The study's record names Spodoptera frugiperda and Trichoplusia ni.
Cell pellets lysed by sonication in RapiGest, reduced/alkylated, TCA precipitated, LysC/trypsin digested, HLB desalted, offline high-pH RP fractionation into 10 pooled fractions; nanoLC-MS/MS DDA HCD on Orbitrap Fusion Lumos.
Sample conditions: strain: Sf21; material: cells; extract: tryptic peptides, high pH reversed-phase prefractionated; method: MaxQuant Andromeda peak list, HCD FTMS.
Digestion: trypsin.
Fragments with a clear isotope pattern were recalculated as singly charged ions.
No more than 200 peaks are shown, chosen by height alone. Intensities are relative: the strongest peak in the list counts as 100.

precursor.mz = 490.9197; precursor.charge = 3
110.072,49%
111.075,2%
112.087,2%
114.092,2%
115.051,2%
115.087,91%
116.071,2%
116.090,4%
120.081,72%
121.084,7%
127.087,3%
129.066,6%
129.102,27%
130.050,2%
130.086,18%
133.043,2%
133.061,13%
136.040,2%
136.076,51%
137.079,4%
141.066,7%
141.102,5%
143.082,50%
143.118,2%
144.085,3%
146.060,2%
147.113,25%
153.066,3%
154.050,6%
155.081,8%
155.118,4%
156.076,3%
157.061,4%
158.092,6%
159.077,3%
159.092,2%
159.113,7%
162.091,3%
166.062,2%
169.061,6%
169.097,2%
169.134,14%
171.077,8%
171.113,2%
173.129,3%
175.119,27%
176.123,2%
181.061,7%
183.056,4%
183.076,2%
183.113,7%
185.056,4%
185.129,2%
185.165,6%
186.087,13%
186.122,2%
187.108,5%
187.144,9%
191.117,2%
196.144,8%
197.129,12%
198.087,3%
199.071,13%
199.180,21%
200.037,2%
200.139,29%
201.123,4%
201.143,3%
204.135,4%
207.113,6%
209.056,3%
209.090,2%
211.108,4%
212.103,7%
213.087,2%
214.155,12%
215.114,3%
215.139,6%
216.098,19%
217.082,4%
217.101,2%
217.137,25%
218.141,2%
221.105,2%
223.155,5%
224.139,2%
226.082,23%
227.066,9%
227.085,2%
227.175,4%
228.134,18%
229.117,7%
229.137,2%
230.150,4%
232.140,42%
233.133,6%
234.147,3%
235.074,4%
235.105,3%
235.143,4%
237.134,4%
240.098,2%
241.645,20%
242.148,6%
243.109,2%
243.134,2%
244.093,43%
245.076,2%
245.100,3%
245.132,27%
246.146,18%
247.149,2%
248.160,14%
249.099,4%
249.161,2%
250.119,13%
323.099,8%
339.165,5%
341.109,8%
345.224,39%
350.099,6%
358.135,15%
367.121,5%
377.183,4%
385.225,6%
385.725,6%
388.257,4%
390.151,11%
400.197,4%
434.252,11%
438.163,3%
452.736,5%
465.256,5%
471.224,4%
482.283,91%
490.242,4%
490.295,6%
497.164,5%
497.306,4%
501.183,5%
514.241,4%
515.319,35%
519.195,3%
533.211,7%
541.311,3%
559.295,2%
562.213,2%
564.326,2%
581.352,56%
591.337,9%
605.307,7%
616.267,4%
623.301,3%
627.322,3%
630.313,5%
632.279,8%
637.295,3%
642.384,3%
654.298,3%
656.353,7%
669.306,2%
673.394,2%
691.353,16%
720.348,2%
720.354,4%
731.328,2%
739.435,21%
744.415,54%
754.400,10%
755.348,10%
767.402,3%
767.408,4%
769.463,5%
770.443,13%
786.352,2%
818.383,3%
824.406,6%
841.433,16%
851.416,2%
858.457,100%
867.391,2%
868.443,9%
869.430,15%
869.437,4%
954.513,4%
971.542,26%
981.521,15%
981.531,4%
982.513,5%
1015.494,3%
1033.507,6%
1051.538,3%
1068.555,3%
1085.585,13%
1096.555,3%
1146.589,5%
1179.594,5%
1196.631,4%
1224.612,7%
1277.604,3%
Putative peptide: AANENINYVHIGR (very strong)
Modified residues: none | Elemental formula: C63H99N21O20 | Intensity explained: 50% | Bonds covered: 10 of 12 | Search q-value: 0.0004 | Observed mass: 1469.737 Da | Stretches of unproven order: N3-E4
Explained peaks: 110.07 is Imm-H, 111.08 is Imm-H iso1, 112.09 is Imm-R-NH3, 115.09 is a2, 116.09 is a2 iso1, 136.08 is Imm-Y, 137.08 is Imm-Y iso1, 143.08 is b2, 143.12 is int IG-CO, 144.09 is b2 iso1, 158.09 is y1-NH3, 171.11 is int IG, 175.12 is y1, 176.12 is y1 iso1, 186.09 is int AN, 200.14 is int NI-CO, 201.14 is int NI-CO iso1, 215.11 is y2-NH3, 216.10 is int NE-CO, 217.10 is int NE-CO iso1, 226.08 is int NE-H2O, 227.09 is int NE-H2O iso1, 228.13 is int NI, 229.14 is int NI iso1, 232.14 is y2, 233.13 is y4-NH3^2, 237.13 is int VH, 240.10 is b3-NH3, 241.65 is y4^2, 242.15 is y4^2 iso1, 244.09 is int NE, 345.22 is y3, 358.14 is int NEN, 377.18 is int NYV, 400.20 is int YVH, 465.26 is y4-NH3, 482.28 is y4, 514.24 is int NYVH, 564.33 is y5-NH3, 581.35 is y5, 691.35 is y12-H2O^2, 744.42 is y6, 841.43 is y7-NH3, 858.46 is y7, 954.51 is y8-NH3, 971.54 is y8, 1068.56 is y9-NH3, 1085.59 is y9